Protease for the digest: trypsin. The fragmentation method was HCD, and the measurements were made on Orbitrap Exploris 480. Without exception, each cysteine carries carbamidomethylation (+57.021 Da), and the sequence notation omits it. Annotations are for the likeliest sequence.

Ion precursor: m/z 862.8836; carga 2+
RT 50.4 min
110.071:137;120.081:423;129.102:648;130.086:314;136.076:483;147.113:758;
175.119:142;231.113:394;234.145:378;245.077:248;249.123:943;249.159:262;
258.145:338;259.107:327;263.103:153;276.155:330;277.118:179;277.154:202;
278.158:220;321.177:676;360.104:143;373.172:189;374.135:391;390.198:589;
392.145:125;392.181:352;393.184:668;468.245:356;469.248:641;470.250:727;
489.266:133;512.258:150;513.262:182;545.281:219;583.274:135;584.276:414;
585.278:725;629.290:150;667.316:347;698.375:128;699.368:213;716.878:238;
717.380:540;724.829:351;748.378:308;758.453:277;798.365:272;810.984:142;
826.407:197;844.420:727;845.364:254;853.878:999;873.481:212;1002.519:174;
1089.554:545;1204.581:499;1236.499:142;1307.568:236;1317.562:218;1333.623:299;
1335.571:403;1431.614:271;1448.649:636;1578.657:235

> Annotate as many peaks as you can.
[(147.11, "y1 +K"), (276.16, "y2 +E"), (390.20, "y3 +N"), (489.27, "y4 +V"), (758.45, "y6 +RL"), (873.48, "y7 +D"), (1002.52, "y8 +E"), (1089.55, "y9 +S"), (545.28, "y9^2"), (1204.58, "y10 +D"), (1333.62, "y11 +E"), (667.32, "y11^2"), (1448.65, "y12 +D"), (724.83, "y12^2"), (798.37, "y13^2 +F"), (277.12, "b2 +EF"), (392.15, "b3 +D"), (1236.50, "b10"), (1335.57, "b11 +V"), (1578.66, "b13 +NE"), (129.10, "y1-18"), (130.09, "y1-17"), (258.15, "y2-18"), (373.17, "y3-17"), (259.11, "b2-18"), (374.14, "b3-18"), (1317.56, "b11-18"), (1431.61, "b12-18"), (249.12, "a2"), (1307.57, "a11"), (853.88, "prec-18^2"), (245.08, "int(DE)"), (263.10, "int(FD)"), (360.10, "int(DED)"), (120.08, "F immonium")]

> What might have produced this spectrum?
EFDEDSEDRLVNEK
Match confidence: 99%
Alternative assignments: n/a